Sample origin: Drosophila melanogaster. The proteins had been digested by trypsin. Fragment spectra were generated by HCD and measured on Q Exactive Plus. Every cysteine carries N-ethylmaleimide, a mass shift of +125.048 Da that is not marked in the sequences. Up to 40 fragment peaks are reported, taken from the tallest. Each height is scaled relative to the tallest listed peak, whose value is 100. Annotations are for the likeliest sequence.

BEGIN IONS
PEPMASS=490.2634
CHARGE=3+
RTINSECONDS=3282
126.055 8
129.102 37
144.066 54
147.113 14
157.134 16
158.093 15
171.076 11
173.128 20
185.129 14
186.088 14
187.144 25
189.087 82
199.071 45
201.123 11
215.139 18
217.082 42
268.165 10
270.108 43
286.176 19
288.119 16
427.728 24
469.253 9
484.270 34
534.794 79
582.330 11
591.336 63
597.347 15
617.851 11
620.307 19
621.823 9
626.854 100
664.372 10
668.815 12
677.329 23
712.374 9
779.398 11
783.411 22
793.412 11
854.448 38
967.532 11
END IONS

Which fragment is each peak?
147.113 [y1 +K], 469.253 [y4 +GHQ], 597.347 [y5 +K], 712.374 [y6 +D], 783.411 [y7 +A], 854.448 [y8 +A], 427.728 [y8 2+], 967.532 [y9 +I], 484.270 [y9 2+], 534.794 [y10 2+ +T], 591.336 [y11 2+ +L], 626.854 [y12 2+ +A], 217.082 [b2 +DT], 288.119 [b3 +A], 129.102 [y1-H2O], 582.330 [y11-H2O 2+], 617.851 [y12-H2O 2+], 199.071 [b2-H2O], 270.108 [b3-H2O], 189.087 [a2], 157.134 [int AL-CO], 185.129 [int AL], 187.144 [int LT-CO], 215.139 [int LT], 268.165 [int TAL-H2O], 286.176 [int TAL]

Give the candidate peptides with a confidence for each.
DTALTIAADKGHQK
ID confidence: 0.99

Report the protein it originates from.
Ankyrin repeat and KH domain-containing protein mask (mask, Q9VCA8), residues 2551 to 2564 (shared; other genes: 1).

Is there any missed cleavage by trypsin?
The sequence shows 1: after K10.